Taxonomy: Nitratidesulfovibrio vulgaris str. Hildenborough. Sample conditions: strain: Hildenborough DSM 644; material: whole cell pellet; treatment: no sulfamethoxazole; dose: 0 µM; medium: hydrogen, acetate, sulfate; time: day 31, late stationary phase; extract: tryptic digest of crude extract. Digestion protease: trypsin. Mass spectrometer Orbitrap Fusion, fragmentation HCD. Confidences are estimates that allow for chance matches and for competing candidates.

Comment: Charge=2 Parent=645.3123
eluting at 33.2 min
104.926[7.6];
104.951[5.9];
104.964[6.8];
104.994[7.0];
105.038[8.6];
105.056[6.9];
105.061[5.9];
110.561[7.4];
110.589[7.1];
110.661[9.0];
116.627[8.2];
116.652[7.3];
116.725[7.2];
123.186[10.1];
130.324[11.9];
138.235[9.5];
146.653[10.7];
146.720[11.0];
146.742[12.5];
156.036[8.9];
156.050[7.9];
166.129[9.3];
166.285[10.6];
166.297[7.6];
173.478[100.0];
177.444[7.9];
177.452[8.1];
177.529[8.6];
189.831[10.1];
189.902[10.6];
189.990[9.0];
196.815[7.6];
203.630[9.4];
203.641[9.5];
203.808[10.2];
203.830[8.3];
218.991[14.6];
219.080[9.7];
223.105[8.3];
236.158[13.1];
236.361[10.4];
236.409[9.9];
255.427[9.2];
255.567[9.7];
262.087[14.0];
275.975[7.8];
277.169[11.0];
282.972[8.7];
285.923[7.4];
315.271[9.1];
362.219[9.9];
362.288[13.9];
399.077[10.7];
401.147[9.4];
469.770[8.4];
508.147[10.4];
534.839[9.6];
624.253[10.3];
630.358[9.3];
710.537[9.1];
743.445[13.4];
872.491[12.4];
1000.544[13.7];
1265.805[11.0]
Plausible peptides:
#1 C[Carbamidomethyl]EQELEVQVR, 90%
PTMs: carbamidomethylation on C1; Chemical formula: C52H88N16O20S; Calculated mass: 1288.6082 Da; Precursor mass error: +1.5 ppm; Taxon: Nitratidesulfovibrio vulgaris; Neutral mass: 1288.610 Da; Residues the ladder does not order: C1-E2, E6-R10
Marked peaks:
m/z 262.087: a2
m/z 630.358: y5
m/z 743.445: y6
m/z 872.491: y7
m/z 1000.544: y8